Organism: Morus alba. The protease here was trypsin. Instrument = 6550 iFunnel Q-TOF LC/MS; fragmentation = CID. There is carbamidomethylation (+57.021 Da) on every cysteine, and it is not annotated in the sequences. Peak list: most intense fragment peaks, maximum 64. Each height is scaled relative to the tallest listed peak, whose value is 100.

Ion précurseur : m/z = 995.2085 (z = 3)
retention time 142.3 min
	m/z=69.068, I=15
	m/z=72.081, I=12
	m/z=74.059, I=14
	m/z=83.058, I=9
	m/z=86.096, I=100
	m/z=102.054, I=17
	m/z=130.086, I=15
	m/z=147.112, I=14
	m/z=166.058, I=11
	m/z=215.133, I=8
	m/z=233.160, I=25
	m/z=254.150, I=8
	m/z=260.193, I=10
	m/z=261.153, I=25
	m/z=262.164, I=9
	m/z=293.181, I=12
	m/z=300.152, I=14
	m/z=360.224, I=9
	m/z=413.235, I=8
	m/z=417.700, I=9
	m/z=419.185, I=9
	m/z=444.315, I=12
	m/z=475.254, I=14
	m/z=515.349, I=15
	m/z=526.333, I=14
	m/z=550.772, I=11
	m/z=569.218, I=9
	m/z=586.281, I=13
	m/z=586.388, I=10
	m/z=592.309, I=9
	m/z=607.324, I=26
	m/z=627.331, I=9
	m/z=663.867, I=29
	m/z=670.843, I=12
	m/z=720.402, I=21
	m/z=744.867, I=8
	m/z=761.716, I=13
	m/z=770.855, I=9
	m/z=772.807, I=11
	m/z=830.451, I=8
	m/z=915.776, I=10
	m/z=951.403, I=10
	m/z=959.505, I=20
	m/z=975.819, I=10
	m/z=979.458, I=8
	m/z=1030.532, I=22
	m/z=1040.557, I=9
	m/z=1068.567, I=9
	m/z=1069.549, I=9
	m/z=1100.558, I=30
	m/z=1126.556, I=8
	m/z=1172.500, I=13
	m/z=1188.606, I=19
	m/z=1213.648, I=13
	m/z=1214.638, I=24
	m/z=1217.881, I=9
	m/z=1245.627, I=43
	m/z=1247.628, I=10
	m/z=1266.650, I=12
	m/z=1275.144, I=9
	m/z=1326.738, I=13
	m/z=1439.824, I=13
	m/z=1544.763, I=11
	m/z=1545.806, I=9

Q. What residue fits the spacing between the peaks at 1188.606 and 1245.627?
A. The spacing comes out at 57.021. That corresponds to glycine (G), residue mass 57.021.

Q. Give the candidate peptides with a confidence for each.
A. {"FLVDPQTEGIILIGEIGGTAEEDAAALIK": "99%"}

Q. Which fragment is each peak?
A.
72.081	Imm-V
74.059	y1 2+
86.096	Imm-L/I
102.054	Imm-E
130.086	y1-NH3
147.112	y1
233.160	a2
260.193	y2
261.153	b2
300.152	int. EGI
360.224	b3
413.235	int. EGII
444.315	y4
475.254	b4
515.349	y5
586.281	y12-NH3 2+
586.388	y6
670.843	y14-H2O 2+
830.451	y8
959.505	y9
1030.532	y10
1100.558	b10
1188.606	y12
1213.648	b11
1245.627	y13
1326.738	b12
1439.824	b13
1544.763	y16

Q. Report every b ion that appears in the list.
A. b2, b3, b4, b10, b11, b12 and b13.

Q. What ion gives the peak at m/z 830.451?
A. Ion: y8. m/z: 830.451. Corresponds to the last 8 residues (EDAAALIK), charge 1+.

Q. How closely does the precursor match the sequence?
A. Calculation gives m/z 995.2007, hence an error of +7.9 ppm.

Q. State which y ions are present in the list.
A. y1, y2, y4, y5, y6, y8, y9, y10, y12, y13 and y16.